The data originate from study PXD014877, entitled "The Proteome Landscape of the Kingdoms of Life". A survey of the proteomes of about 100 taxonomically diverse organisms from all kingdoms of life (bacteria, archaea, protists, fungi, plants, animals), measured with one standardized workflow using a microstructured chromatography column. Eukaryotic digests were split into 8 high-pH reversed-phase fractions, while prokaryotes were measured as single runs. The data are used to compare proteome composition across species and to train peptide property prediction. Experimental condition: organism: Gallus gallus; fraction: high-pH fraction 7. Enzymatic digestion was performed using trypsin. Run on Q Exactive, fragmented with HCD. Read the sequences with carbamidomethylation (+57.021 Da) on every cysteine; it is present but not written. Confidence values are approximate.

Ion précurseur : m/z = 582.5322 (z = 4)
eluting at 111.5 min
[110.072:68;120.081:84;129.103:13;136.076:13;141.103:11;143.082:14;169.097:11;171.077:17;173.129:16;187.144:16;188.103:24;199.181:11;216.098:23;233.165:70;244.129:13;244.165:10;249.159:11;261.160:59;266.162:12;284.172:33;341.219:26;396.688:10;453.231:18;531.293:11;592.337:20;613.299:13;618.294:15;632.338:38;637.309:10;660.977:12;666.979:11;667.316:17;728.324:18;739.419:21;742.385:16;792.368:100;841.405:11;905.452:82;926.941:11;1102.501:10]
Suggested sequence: NTLFGTFHVAHSSSLDDVDHK (0.90)
Chemical formula: C102H151N29O34
Mass error: +0.8 ppm
Precursor neutral mass: 2326.100 Da
Peak labels: 120.08 (F immonium) | 110.07 (H immonium) | 284.17 (y2) | 188.10 (a2) | 216.10 (b2) | 728.32 (y6) | 667.32 (y18^3 M+1) | 613.30 (y5) | 129.10 (y1-H2O) | 266.16 (y2-H2O) | 666.98 (y18^3) | 841.41 (y7) | 1102.50 (y10)